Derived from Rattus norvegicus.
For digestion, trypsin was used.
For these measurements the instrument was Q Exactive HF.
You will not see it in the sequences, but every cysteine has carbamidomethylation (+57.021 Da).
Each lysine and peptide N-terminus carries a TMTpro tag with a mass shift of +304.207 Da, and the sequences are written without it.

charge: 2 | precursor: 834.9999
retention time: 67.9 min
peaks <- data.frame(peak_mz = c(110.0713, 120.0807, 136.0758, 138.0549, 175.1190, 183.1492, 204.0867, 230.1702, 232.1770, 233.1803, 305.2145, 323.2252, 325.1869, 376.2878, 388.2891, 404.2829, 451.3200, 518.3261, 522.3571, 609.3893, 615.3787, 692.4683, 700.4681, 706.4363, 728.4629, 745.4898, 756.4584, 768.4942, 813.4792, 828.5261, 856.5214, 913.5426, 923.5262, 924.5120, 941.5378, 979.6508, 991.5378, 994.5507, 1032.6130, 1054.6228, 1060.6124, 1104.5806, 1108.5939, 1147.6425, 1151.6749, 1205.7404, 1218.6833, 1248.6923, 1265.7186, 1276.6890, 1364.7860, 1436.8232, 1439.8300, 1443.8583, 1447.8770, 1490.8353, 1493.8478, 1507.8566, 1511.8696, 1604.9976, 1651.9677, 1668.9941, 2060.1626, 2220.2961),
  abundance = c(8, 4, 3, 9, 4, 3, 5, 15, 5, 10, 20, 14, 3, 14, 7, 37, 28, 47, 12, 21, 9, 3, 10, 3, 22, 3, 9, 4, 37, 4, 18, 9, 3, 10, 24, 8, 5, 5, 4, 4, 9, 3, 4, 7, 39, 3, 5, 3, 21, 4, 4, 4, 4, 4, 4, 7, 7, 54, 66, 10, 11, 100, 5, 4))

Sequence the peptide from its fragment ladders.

The neutral mass of the precursor (m/z 834.9999, 2+) is 1667.985 Da.

y series, reading in from the C-terminus, initial value water plus a proton (19.018):
y1 451.3200: +432.3022 = K(+304.21)
y2 522.3571: +71.0371 = A
y3 609.3893: +87.0322 = S
y4 756.4584: +147.0691 = F
y5 813.4792: +57.0208 = G
y6 941.5378: +128.0586 = Q
y7 1054.6228: +113.0850 = L/I
y8 1151.6749: +97.0521 = P
y9 1265.7186: +114.0437 = N
Remaining mass between the last y ion and MH+: 403.27 = V with the terminal +304.21

Beginning at a proton (1.007), read the b ions from the N-terminus:
b1 404.2829: +403.2756 = V with the terminal +304.21
b2 518.3261: +114.0432 = N
b3 615.3787: +97.0526 = P
b4 728.4629: +113.0842 = L/I
b5 856.5214: +128.0585 = Q
b6 913.5426: +57.0212 = G
b7 1060.6124: +147.0698 = F
b8 1147.6425: +87.0301 = S
b9 1218.6833: +71.0408 = A
From the last b ion to the whole peptide (MH+, less water): 432.30 = K(+304.21)

It matches VNPIQGFSAK, which is 1667.986 Da by calculation. The masses do not tell L from I, so that choice is not read from the ladders.

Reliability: 99%
Matched peaks: 120.0807: immonium F, 305.2145: intact tag, 325.1869: NPI internal, 376.2878: a1, 404.2829: b1, 451.3200: y1, 518.3261: b2, 522.3571: y2, 609.3893: y3, 615.3787: b3, 700.4681: a4, 728.4629: b4, 756.4584: y4, 813.4792: y5, 828.5261: a5, 856.5214: b5, 913.5426: b6, 923.5262: y6-H2O, 924.5120: y6-NH3, 941.5378: y6, 1032.6130: a7, 1054.6228: y7, 1060.6124: b7, 1147.6425: b8, 1151.6749: y8, 1218.6833: b9, 1248.6923: y9-NH3, 1265.7186: y9, 1668.9941: precursor